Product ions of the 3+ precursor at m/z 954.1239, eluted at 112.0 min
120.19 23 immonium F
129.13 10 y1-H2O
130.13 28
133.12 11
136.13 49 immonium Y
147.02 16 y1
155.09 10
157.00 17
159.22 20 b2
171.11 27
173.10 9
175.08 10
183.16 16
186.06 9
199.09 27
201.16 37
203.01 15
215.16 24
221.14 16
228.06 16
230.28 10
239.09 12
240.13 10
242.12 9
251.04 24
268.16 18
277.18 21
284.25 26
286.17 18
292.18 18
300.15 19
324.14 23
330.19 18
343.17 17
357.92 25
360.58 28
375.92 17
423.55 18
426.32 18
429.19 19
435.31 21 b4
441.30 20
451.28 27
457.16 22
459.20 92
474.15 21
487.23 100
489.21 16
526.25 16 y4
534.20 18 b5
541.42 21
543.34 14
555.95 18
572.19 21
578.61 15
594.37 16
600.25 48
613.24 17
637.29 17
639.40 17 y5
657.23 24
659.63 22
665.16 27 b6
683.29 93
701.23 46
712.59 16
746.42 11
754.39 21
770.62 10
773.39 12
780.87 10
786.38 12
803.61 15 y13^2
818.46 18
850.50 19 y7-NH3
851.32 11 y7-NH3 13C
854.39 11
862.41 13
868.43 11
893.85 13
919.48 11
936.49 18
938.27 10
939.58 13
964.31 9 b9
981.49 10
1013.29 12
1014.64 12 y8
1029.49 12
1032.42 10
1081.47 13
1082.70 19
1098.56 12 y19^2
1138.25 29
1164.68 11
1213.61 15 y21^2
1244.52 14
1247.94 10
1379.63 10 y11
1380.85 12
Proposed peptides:
#1 TGFEVMVEAGYAPEMAYFEVLHELK [99%]
Molecular formula: C132H194N28O39S2
Precursor mass error: -0.0 ppm
Bond coverage: 11 of 24
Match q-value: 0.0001
Protein: Ketol-acid reductoisomerase (NADP(+)) (ilvC, A0QUX8)
Species: Mycolicibacterium smegmatis
Precursor neutral mass: 2859.350 Da
Stretches of unproven order: T1-G2, F3-E4, V7-A9, G10-A12, P13-E14, M15-Y17, F18-V20, H22-L24

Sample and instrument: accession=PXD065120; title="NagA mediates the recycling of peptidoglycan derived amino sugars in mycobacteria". The sample comes from Mycolicibacterium smegmatis. Sample details: material: whole cells; medium: Middlebrook 7H9; time: mid-exponential phase (OD600 0.8); genotype: wild type. Digested with trypsin. Tandem mass spectra were obtained on Orbitrap Fusion. MS2 resolution: low (0.5 m/z tolerance).